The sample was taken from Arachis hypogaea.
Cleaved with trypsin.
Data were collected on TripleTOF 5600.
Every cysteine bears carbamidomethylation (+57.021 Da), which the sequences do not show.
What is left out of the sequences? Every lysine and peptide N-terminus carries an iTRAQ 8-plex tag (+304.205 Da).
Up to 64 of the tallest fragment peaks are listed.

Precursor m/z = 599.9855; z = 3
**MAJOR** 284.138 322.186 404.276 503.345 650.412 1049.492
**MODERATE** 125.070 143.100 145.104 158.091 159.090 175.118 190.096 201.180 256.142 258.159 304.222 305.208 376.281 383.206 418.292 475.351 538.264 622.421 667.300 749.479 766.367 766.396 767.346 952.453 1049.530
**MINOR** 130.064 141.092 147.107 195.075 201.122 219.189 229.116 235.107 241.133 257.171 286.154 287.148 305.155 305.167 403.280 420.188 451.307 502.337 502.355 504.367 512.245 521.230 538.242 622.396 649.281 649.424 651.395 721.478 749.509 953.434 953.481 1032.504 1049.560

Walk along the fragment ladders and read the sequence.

The neutral mass is 1796.935 Da for the 3+ precursor at m/z 599.9855.

y fragments, read from the C-terminus, starting with one water and one proton (19.018):
y1 175.118: +156.100 = R
y2 322.186: +147.068 = F
y4 538.264: +216.078 = a gap (could be D + T, or E + S, in either order)
y5 667.300: +129.036 = E
y6 766.367: +99.067 = V
y7 952.453: +186.086 = W
y8 1049.492: +97.039 = P
What remains between the final y ion and the whole peptide (MH+)? 748.45 = unidentified residues

b ladder, starting at 1.007 for a proton, read from the N-terminus:
b1 404.276: +403.269 = V with the terminal +304.21
b2 503.345: +99.069 = V
b3 650.412: +147.067 = F
b4 749.479: +99.067 = V

Reading, N- to C-terminus: VVFVPWVE[216.078 Da]FR (unresolved stretches are given as masses).

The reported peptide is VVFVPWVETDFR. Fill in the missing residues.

The gap of 216.078 is TD, calculated 216.075.
The peptide's calculated mass is 1796.977 Da.

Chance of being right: 0.99
Ion assignments: y1-NH3 = 158.091 | imm. W = 159.090 | y1 = 175.118 | VE-CO internal = 201.122 | VE internal = 229.116 | PW-CO internal = 256.142 | WV-CO internal = 258.159 | PW internal = 284.138 | WV internal = 286.154 | y2-NH3 = 305.155 | cleaved tag = 305.208 | y2 = 322.186 | a1 = 376.281 | VPW internal = 383.206 | b1 = 404.276 | y3-NH3 = 420.188 | a2 = 475.351 | b2 = 503.345 | PWVE internal = 512.245 | y4-NH3 = 521.230 | y4 = 538.264 | a3 = 622.421 | b3 = 650.412 | y5 = 667.300 | a4 = 721.478 | b4 = 749.479 | y6 = 766.367 | y7 = 952.453 | y8 = 1049.492